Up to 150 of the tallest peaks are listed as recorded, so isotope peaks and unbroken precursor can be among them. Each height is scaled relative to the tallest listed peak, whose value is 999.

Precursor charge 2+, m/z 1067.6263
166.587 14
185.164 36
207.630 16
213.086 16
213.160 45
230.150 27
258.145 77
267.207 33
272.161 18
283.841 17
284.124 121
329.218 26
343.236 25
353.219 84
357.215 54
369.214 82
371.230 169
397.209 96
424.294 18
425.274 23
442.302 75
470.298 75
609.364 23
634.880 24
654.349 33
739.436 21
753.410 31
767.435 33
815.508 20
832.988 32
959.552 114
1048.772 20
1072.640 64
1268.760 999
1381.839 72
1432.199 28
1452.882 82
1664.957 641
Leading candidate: IVTGVPDAIPVIGSSVVELLR
ID confidence: 90%
Other candidates: none found
Mass error: -1.3 ppm; Intensity explained: 87%; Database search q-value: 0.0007; Source protein: Cytochrome b6 (petB, D5MAM0); Position in protein: 150-170; Taxon: Pisum sativum; Order taken from the database: I1-V2, T3-G4, P6-D7, P10-V11, G13-S14, S15-R21
Fragment matches:
1268.760: y12
1664.957: y16
371.230: b4
284.124: internal PDA
959.552: y9
397.209: internal PDAI
353.219: b4-H2O
1452.882: y14
258.145: internal VTG
442.302: a5
470.298: b5
1381.839: y13
1072.640: y10
357.215: internal VTGV
213.160: b2
185.164: a2
832.988: y16 2+
753.410: b8
343.236: a4
634.880: y12 2+
815.508: y7
213.086: internal PD

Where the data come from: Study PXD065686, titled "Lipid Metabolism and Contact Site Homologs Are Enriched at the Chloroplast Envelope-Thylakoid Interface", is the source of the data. organism=Lathyrus oleraceus. The sample: material: chloroplast membrane fraction; extract: sucrose gradient membrane fraction, in-gel tryptic digest. The protease used was trypsin. MS instrument: Orbitrap Eclipse.